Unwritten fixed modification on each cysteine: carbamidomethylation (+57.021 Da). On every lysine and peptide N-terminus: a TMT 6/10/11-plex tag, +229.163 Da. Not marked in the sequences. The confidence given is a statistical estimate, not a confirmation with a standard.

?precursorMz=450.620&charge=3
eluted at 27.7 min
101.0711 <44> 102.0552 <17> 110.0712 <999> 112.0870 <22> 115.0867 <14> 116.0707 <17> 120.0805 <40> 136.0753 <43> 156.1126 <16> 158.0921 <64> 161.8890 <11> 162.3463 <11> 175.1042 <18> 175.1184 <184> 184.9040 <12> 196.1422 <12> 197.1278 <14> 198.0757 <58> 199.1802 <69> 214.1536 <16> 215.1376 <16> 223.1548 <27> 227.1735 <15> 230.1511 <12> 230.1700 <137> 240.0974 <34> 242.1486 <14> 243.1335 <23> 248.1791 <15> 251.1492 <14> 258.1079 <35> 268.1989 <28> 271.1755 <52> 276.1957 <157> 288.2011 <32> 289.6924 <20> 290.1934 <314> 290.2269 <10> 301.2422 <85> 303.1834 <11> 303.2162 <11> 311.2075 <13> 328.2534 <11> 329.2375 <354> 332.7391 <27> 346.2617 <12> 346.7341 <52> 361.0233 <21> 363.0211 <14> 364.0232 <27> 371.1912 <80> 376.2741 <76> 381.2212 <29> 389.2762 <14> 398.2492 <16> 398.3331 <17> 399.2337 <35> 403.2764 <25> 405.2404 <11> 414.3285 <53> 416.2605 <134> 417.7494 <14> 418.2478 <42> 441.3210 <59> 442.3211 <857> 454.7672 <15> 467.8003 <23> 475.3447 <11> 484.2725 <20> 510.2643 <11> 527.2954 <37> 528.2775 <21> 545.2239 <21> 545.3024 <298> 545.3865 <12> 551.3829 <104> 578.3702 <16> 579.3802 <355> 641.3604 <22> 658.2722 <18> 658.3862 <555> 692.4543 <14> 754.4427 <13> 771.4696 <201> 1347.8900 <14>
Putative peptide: VLHLLEQIR
Posterior probability: 99%
Modified residues: only the fixed ones | Chemical formula: C59[13C]4H109N16[15N]O15 | Calculated monoisotopic mass: 1348.8394 Da | Bond coverage: 8 of 8 | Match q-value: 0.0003 | Stretches of unproven order: none
Fragment assignments:
immonium Q 101.07
immonium E 102.06
immonium H 110.07
immonium R-NH3 112.09
y1-NH3 158.09
y1 175.12
internal LL-CO 199.18
internal QI-CO 214.15
internal LE-CO 215.14
internal LH-CO 223.15
internal LL 227.17
whole tag 230.17
internal EQ-H2O 240.10
internal QI 242.15
internal LE 243.13
internal LH 251.15
internal EQ 258.11
y2-NH3 271.18
y2 288.20
b3^2 290.19
a1 301.24
b1 329.24
b4^2 346.73
internal LEQ 371.19
y3-H2O 398.25
y3-NH3 399.23
b5^2 403.28
a2 414.33
y3 416.26
b2 442.32
y7^2 454.77
b6^2 467.80
internal LLEQ 484.27
y4-H2O 527.30
y4-NH3 528.28
y4 545.30
a3 551.38
b3 579.38
y5-NH3 641.36
y5 658.39
y6-NH3 754.44
y6 771.47

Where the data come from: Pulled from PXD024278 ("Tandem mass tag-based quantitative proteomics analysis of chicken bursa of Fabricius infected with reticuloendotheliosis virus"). Taxon: Gallus gallus. Recorded for this sample: strain: specific-pathogen-free chicken; material: bursa of Fabricius; fraction: 5. Protease: trypsin. These are HCD spectra acquired on Q Exactive Plus.